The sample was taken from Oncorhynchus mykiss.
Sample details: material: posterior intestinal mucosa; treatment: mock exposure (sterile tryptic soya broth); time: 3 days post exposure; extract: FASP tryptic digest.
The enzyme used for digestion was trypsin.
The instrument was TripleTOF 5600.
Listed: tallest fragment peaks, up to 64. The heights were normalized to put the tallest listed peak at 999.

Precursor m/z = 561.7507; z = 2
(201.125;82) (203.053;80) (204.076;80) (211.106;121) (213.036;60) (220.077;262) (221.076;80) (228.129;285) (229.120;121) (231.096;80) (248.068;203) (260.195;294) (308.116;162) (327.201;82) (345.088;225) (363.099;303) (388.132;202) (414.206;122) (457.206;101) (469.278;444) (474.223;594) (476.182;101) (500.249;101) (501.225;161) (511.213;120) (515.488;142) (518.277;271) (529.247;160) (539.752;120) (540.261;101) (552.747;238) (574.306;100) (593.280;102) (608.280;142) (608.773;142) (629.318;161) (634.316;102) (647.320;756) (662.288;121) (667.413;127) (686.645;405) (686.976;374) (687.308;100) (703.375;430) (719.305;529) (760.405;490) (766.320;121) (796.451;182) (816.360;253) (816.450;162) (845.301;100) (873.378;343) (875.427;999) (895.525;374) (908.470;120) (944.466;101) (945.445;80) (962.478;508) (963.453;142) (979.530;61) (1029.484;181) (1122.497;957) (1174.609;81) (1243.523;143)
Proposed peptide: C(+57.02)SDLEEELK 99%
Matched intensity: 39% | Cleavages seen: 5 of 8 | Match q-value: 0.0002 | Precursor neutral mass: 1121.487 Da | Order taken from the database: C1-S2, L8-K9
Peak assignments:
(201.125;82)[none] (203.053;80)[none] (204.076;80)[none] (211.106;121)[none] (213.036;60)[none] (220.077;262)[a2] (221.076;80)[none] (228.129;285)[none] (229.120;121)[none] (231.096;80)[none] (248.068;203)[b2] (260.195;294)[y2] (308.116;162)[none] (327.201;82)[none] (345.088;225)[b3-H2O] (363.099;303)[b3] (388.132;202)[int(EEE)] (414.206;122)[none] (457.206;101)[none] (469.278;444)[none] (474.223;594)[none] (476.182;101)[b4] (500.249;101)[none] (501.225;161)[none] (511.213;120)[none] (515.488;142)[none] (518.277;271)[y4] (529.247;160)[none] (539.752;120)[none] (540.261;101)[none] (552.747;238)[precursor-H2O²⁺] (574.306;100)[none] (593.280;102)[none] (608.280;142)[none] (608.773;142)[none] (629.318;161)[y5-H2O] (634.316;102)[none] (647.320;756)[y5] (662.288;121)[none] (667.413;127)[none] (686.645;405)[none] (686.976;374)[none] (687.308;100)[none] (703.375;430)[none] (719.305;529)[none] (760.405;490)[y6] (766.320;121)[none] (796.451;182)[none] (816.360;253)[none] (816.450;162)[none] (845.301;100)[b7-H2O] (873.378;343)[none] (875.427;999)[y7] (895.525;374)[none] (908.470;120)[none] (944.466;101)[none] (945.445;80)[y8-NH3] (962.478;508)[none] (963.453;142)[none] (979.530;61)[none] (1029.484;181)[none] (1122.497;957)[precursor] (1174.609;81)[none] (1243.523;143)[none]